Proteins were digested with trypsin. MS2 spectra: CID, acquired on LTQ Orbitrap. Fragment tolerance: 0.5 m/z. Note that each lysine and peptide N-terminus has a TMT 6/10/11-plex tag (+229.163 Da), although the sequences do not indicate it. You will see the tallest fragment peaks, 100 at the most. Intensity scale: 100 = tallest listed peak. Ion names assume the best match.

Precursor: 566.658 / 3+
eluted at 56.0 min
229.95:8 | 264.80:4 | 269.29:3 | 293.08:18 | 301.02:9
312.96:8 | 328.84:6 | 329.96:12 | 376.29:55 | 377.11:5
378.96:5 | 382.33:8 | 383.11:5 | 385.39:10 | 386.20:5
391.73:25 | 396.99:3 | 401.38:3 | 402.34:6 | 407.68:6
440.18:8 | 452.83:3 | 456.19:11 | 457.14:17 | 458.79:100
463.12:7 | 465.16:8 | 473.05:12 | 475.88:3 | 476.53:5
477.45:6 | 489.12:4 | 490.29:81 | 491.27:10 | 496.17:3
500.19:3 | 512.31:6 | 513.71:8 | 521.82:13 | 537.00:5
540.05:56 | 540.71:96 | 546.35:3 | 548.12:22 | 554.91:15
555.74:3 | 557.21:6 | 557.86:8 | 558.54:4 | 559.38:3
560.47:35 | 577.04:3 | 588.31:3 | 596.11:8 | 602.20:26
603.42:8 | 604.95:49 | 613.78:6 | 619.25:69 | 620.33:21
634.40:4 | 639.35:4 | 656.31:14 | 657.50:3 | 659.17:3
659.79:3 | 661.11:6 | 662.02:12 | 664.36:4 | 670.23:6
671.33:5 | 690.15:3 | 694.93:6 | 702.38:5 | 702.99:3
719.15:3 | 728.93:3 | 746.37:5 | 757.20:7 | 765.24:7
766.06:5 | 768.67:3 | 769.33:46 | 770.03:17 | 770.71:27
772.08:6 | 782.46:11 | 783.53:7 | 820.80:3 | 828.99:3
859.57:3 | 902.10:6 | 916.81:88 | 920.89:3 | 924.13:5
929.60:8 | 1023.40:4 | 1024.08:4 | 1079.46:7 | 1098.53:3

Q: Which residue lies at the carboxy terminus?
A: Residue: lysine (K).

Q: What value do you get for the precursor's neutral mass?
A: A neutral mass of 1696.952 Da follows from (m/z − 1.00728) × 3.

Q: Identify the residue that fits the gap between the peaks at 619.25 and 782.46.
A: With a residue mass of 163.06, tyrosine (Y) matches the gap of 163.21.

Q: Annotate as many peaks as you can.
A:
m/z 458.79: b7^2
m/z 540.71: b8^2
m/z 490.29: y2
m/z 619.25: y3
m/z 376.29: y1
m/z 604.95: b9^2
m/z 769.33: b6
m/z 391.73: y4^2
m/z 620.33: y3 isotope
m/z 656.31: b5
m/z 521.82: y6^2
m/z 662.02: b10^2
m/z 782.46: y4
m/z 456.19: y5-H2O^2
m/z 491.27: y2 isotope
m/z 385.39: b6^2
m/z 382.33: b2-H2O
m/z 929.60: y5
m/z 783.53: y4 isotope
m/z 1079.46: b8
m/z 377.11: y1 isotope
m/z 657.50: b5 isotope

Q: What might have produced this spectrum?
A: GLNAALFYENK [firm]

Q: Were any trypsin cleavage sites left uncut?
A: No missed sites.

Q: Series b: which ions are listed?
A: b5, b6, b7, b8, b9 and b10.

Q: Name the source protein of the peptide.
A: Eukaryotic translation initiation factor 5B (EIF5B, O60841), residues 802 to 812.